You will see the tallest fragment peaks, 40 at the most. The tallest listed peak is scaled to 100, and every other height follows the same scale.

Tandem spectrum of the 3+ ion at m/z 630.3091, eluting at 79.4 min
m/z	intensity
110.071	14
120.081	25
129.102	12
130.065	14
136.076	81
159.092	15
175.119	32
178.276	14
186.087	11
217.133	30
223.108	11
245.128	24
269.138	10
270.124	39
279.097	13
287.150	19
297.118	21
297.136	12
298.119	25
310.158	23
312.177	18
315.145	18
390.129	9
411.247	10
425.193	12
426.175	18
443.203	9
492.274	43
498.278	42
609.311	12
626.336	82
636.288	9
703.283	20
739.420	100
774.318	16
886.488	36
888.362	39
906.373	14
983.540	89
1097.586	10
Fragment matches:
175.119 → y1 +R
312.177 → y2 +H
411.247 → y3 +V
498.278 → y4 +S
626.336 → y5 +Q
739.420 → y6 +L
886.488 → y7 +F
983.540 → y8 +P
492.274 → y8^2
1097.586 → y9 +N
315.145 → b2 +QW
443.203 → b3 +Q
906.373 → b7
609.311 → y5-17
297.136 → b2-18
298.119 → b2-17
425.193 → b3-18
426.175 → b3-17
703.283 → b5-18
774.318 → b6-18
888.362 → b7-18
287.150 → a2
186.087 → int(AN)
217.133 → int(PF-28)
245.128 → int(PF)
279.097 → int(YD)
110.071 → imm H
120.081 → imm F
136.076 → imm Y
159.092 → imm W
Proposed peptide: QWQYDANPFLQSVHR
Est. probability: 99%
PTMs: none
Mass error: +2.0 ppm
Share of listed intensity explained: 85%
Bonds covered: 11 of 14
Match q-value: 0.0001
Protein match: Mediator of RNA polymerase II transcription subunit 15 (Med15, Q924H2)
Neutral mass: 1887.905 Da
Residues the ladder does not order: Q1-W2, Y4-A6

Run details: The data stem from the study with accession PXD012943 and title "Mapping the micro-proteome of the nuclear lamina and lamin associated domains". Sampled organism(s): Mus musculus. Proximity labelling (BioID with BioSITe peptide enrichment) in mouse fibroblasts maps proteins at the nuclear lamina and lamin-associated domains (LADs). Cells expressing BirA-m6A-tracer with DD-Dam-LMNB1 were grown with or without shield-1 ligand, and compared with LAP2β-BioID and BirA-m6A-tracer-only controls. The protease here was trypsin. Spectra were acquired by HCD fragmentation; the instrument was LTQ Orbitrap.